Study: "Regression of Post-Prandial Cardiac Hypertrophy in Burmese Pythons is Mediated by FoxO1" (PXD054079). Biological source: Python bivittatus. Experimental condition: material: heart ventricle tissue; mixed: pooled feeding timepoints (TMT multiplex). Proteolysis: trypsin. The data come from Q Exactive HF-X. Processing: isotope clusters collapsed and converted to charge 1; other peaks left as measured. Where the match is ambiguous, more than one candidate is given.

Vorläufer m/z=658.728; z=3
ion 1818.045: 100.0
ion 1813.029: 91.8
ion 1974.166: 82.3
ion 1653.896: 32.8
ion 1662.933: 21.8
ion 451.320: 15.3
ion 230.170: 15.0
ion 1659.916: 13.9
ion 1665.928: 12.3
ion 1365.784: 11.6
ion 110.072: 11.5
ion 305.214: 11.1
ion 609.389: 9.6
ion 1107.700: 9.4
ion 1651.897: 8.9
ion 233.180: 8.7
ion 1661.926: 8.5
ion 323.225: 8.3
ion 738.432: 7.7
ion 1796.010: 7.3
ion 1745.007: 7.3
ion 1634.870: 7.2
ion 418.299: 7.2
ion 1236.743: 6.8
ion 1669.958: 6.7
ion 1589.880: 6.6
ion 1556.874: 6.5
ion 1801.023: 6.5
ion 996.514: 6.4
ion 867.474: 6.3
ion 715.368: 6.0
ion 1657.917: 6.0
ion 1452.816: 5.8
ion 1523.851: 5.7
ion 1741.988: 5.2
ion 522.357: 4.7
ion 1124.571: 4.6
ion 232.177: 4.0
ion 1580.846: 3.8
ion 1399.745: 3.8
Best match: (tmtpro)-LK(tmtpro)QEEESAK(tmtpro)
Reliability: 99%
Could also be: none found
Mods: a TMTpro tag on the N-terminus, a TMTpro tag on K2 and a TMTpro tag on K9 | Chemical formula: C68[13C]21H151N15[15N]6O27 | Share of listed intensity explained: 33% | Backbone bonds with an ion: 8 of 8 | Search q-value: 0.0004 | Species: Python bivittatus | Measured neutral mass: 1973.162 Da | Order not shown by the fragments: none
Labelled peaks:
305.214,whole tag
418.299,b1
451.320,y1
522.357,y2
609.389,y3
738.432,y4
867.474,y5
996.514,y6
1107.700,b4
1124.571,y7
1236.743,b5
1365.784,b6
1452.816,b7
1523.851,b8
1556.874,y8
1974.166,p